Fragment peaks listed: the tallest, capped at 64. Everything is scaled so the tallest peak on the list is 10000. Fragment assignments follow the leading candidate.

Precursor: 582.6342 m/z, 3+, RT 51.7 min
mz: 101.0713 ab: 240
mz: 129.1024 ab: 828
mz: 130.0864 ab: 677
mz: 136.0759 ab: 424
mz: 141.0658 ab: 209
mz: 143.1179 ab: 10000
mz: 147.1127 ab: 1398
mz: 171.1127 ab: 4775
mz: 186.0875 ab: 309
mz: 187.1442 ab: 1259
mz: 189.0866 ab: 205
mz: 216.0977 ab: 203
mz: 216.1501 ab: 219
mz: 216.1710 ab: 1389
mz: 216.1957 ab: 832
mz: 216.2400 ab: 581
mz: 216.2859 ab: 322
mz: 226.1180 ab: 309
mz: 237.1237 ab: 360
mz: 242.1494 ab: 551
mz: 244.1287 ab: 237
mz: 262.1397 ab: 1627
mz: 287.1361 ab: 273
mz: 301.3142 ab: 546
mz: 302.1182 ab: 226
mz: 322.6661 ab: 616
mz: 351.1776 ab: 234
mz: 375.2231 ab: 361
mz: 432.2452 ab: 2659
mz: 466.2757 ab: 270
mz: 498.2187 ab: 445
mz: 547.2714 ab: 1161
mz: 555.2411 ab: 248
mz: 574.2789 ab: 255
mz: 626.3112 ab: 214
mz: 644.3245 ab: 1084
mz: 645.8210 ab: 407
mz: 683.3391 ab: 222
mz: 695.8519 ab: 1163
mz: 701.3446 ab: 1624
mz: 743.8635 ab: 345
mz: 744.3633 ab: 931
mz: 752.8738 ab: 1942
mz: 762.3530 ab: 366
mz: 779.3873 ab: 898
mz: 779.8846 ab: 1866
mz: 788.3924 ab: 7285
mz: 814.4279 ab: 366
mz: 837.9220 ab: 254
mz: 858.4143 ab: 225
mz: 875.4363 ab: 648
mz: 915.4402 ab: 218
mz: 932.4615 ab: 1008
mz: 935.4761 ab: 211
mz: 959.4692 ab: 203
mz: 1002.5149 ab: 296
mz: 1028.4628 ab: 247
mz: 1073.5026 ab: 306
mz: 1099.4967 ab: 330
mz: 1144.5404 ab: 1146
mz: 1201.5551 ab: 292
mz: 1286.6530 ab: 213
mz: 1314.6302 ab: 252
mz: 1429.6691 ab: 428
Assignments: 147.1127 -> y_1, 262.1397 -> y_2, 375.2231 -> y_3, 432.2452 -> y_4, 547.2714 -> y_5, 644.3245 -> y_6, 322.6661 -> y_6²⁺, 701.3446 -> y_7, 351.1776 -> y_7²⁺, 814.4279 -> y_8, 1002.5149 -> y_10, 695.8519 -> y_13²⁺, 752.8738 -> y_14²⁺, 788.3924 -> y_15²⁺, 837.9220 -> y_16²⁺, 171.1127 -> b_2, 242.1494 -> b_3, 932.4615 -> b_9, 129.1024 -> y_1-H2O, 130.0864 -> y_1-NH3, 244.1287 -> y_2-H2O, 626.3112 -> y_6-H2O, 683.3391 -> y_7-H2O, 743.8635 -> y_14-H2O²⁺, 744.3633 -> y_14-NH3²⁺, 779.3873 -> y_15-H2O²⁺, 779.8846 -> y_15-NH3²⁺, 915.4402 -> b_9-NH3, 143.1179 -> a_2, 186.0875 -> internal AN, 189.0866 -> internal TS, 216.0977 -> internal NT, 287.1361 -> internal ANT, 498.2187 -> internal PN(deam)GLD
What it could be: {"AVANTMRTSLGPN(deam)GLDK": "99%"}
PTMs: deamidation on N13 | Theoretical neutral mass: 1744.8778 Da | Intensity explained: 78% | Bonds covered: 13 of 16 | Taxon: Mus musculus

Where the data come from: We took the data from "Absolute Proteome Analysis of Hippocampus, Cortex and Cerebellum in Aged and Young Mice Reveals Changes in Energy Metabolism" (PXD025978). Organism of origin: Mus musculus. Sample conditions: strain: C57BL/10J; extract: SDS lysate, MED FASP LysC and trypsin digest. The protease here was trypsin. Instrument: Q Exactive HF, HCD.